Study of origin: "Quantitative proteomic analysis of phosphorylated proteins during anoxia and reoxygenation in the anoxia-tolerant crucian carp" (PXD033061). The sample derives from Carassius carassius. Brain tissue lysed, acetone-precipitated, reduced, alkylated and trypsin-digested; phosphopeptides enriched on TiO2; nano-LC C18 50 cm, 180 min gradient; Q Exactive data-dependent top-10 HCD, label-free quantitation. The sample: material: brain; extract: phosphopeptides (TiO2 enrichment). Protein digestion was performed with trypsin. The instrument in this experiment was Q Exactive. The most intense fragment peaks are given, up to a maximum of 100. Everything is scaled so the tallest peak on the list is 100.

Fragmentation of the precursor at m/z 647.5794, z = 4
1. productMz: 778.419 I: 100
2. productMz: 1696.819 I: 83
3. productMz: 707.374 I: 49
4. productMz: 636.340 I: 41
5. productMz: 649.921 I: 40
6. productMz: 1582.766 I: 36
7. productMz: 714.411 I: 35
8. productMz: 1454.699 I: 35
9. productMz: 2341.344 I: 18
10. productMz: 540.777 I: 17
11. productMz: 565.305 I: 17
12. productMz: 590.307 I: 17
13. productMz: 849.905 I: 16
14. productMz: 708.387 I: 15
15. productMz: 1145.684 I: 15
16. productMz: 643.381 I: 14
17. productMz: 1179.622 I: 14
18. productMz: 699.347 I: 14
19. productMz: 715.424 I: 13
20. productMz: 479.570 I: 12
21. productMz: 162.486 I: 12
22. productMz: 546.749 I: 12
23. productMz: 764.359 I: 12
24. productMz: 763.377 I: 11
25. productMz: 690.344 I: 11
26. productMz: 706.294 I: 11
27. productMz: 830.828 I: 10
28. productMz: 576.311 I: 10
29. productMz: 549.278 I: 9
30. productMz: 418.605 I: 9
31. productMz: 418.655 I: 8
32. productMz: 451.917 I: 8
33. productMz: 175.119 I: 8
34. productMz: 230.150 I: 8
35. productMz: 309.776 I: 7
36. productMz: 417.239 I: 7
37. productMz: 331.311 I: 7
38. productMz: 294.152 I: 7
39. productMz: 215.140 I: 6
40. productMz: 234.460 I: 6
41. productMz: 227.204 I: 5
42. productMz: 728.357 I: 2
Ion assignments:
294.152  y(2)
565.305  y(5)
636.340  y(6)
707.374  y(7)
778.419  y(8)
230.150  b(2)
540.777  b(11)++
1179.622  b(12)
590.307  b(12)++
699.347  b(14)++
1454.699  b(15)
763.377  b(16)++
1582.766  b(17)
1696.819  b(18)
643.381  y(7)-CH4SO
690.344  y(7)-NH3
714.411  y(8)-CH4SO
764.359  b(7)-H2O
Interpretation: TKEQASHLGGAVMSGAGNIAAATGLM(+15.99)K
Confidence: firm
Runners-up: nothing close
PTMs: oxidation on M26; Formula: C107H183N33O37S2; Calculated monoisotopic mass: 2586.2894 Da; Share of listed intensity explained: 66%; Bonds covered: 13 of 26; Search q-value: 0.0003